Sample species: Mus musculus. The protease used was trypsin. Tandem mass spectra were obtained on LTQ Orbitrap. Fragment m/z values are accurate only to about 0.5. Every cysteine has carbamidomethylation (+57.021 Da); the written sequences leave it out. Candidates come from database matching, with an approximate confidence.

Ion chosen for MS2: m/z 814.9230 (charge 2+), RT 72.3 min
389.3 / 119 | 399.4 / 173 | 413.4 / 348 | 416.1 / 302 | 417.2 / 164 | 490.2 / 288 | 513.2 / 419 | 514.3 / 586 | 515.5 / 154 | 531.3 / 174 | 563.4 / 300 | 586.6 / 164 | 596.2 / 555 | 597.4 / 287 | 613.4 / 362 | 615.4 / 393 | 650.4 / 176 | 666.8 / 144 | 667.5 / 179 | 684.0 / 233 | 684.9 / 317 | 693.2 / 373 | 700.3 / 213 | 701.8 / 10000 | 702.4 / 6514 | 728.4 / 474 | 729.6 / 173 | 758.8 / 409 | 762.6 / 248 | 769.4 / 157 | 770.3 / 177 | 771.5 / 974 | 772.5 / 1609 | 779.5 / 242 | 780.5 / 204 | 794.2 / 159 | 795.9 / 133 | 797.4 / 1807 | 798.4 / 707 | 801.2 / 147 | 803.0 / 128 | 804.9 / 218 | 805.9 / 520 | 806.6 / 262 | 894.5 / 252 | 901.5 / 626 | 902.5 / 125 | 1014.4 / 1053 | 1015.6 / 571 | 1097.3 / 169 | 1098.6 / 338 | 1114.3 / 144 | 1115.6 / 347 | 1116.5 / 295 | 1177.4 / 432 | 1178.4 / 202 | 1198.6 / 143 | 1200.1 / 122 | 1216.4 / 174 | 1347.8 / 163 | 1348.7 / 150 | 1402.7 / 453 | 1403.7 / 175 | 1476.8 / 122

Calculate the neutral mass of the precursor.
Neutral mass: 1627.831 Da; formula: (m/z − 1.00728) × 2.

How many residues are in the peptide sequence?
Residues: 13.

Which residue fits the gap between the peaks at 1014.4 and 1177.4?
The difference is 163.0, which corresponds to tyrosine (Y), residue mass 163.1.

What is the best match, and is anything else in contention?
1) ILPQYLSNWTMEK(+6) (99%)

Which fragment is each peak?
413.4 y3; 514.3 y4; 515.5 y4 isotope; 615.4 b5; 700.3 y5; 701.8 y11^2+; 728.4 b6; 729.6 b6 isotope; 797.4 b7-H2O or y6-NH3; 805.9 precursor-H2O^2+; 1014.4 y8; 1098.6 b9-NH3; 1115.6 b9; 1116.5 b9 isotope; 1177.4 y9; 1178.4 y9 isotope; 1402.7 y11; 1403.7 y11 isotope

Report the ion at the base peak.
The peak at m/z 701.8 is assigned to y11^2+, which represents the last 11 residues (PQYLSNWTMEK), charge 2+.

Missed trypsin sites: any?
None were missed.

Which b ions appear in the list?
b5, b6 and b9.

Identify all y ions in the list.
y3, y4, y5, y8, y9 and y11.